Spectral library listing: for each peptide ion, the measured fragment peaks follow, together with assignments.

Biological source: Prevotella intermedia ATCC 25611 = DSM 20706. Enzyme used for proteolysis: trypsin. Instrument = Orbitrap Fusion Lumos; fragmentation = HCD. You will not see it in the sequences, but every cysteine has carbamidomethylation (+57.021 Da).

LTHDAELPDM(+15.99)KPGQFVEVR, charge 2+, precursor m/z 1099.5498
110.071 | 19 <imm(H)> / 175.119 | 11 <y1> / 178.238 | 7 /
178.247 | 9 / 253.093 | 25 / 274.187 | 18 <y2> /
316.176 | 4 / 324.130 | 6 <internal-HDA> / 334.187 | 7 <b3-H2O> /
352.198 | 11 <b3> / 354.141 | 6 <internal-THD> / 403.229 | 4 <y3> /
425.177 | 8 <internal-THDA> / 430.208 | 4 <internal-PGQF> / 435.161 | 4 /
453.173 | 18 <internal-HDAE> / 467.225 | 22 <b4> / 488.219 | 4 <internal-PDM(+15.99)K> /
502.297 | 4 <y4> / 510.266 | 5 <a5> / 520.249 | 4 <b5-H2O> /
538.262 | 23 <b5> / 554.220 | 10 / 566.257 | 9 /
639.310 | 10 <a6> / 649.294 | 8 <b6-H2O> / 649.363 | 4 <y5> /
667.305 | 53 <b6> / 677.859 | 5 / 752.393 | 8 <a7> /
762.377 | 8 <b7-H2O> / 780.388 | 26 <b7> / 834.448 | 5 <y7> /
929.480 | 4 / 931.499 | 39 <y8> / 932.501 | 41 <y8 isotope> /
952.485 | 4 / 960.987 | 8 / 992.982 | 5 /
993.480 | 10 / 1059.042 | 4 / 1059.580 | 7 /
1060.596 | 9 / 1068.050 | 22 / 1091.545 | 5 /
1142.629 | 27 <y10-CH4SO> / 1143.634 | 27 <y10-CH4SO isotope> / 1206.632 | 7 <y10> /
1207.630 | 8 <y10 isotope> / 1258.657 | 5 / 1337.698 | 7 /
1354.709 | 54 <y12-CH4SO> / 1355.712 | 100 / 1401.688 | 5 <y12-NH3> /
1418.709 | 18 <y12> / 1419.710 | 43 / 1467.794 | 9 <y13-CH4SO> /
1468.796 | 18 / 1532.788 | 9 / 1597.834 | 11 /
1661.821 | 4 / 1668.873 | 11 / 1732.869 | 6 /
1783.904 | 7
Certainty: 99%

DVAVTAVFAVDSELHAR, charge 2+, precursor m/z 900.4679
129.102 | 4 / 143.118 | 4 <internal-VA-CO> / 171.113 | 9 <internal-VA> /
173.092 | 5 <internal-TA> / 175.119 | 7 <y1> / 178.242 | 20 /
187.108 | 22 <a2> / 215.102 | 50 <b2> / 246.156 | 6 <y2> /
254.150 | 8 <internal-AVT-H2O> / 270.182 | 4 <internal-VAV> / 272.160 | 17 <internal-AVT> /
286.140 | 91 <b3> / 325.188 | 6 / 343.198 | 7 <internal-AVTA> /
347.867 | 3 / 357.214 | 7 <a4> / 366.188 | 4 <y3-NH3> /
369.177 | 12 / 383.216 | 8 <y3> / 385.208 | 14 <b4> /
387.188 | 6 / 419.230 | 3 <internal-TAVF> / 440.214 | 25 /
442.266 | 6 / 458.225 | 10 / 458.258 | 3 <a5> /
468.245 | 12 <b5-H2O> / 485.200 | 4 / 486.220 | 3 /
486.256 | 11 <b5> / 494.263 | 3 / 496.299 | 12 <y4> /
539.282 | 27 <b6-H2O> / 557.293 | 24 <b6> / 622.324 | 3 <y11++> /
625.342 | 4 <y5> / 631.363 | 3 / 638.348 | 4 <b7-H2O> /
656.361 | 8 <b7> / 686.344 | 4 / 712.373 | 37 <y6> /
803.433 | 4 <b8> / 827.401 | 30 <y7> / 844.489 | 10 /
902.545 | 9 / 926.468 | 35 <y8> / 997.505 | 57 <y9> /
1097.524 | 4 / 1127.549 | 4 <y10-NH3> / 1144.574 | 100 <y10> /
1186.640 | 15 / 1243.642 | 47 <y11> / 1299.721 | 5 /
1314.680 | 33 <y12> / 1315.681 | 38 <y12 isotope> / 1371.698 | 3 /
1372.703 | 3 / 1415.727 | 48 <y13> / 1416.729 | 56 <y13 isotope> /
1459.710 | 3 / 1514.810 | 5 / 1515.799 | 6 /
1586.829 | 5
Certainty: 99%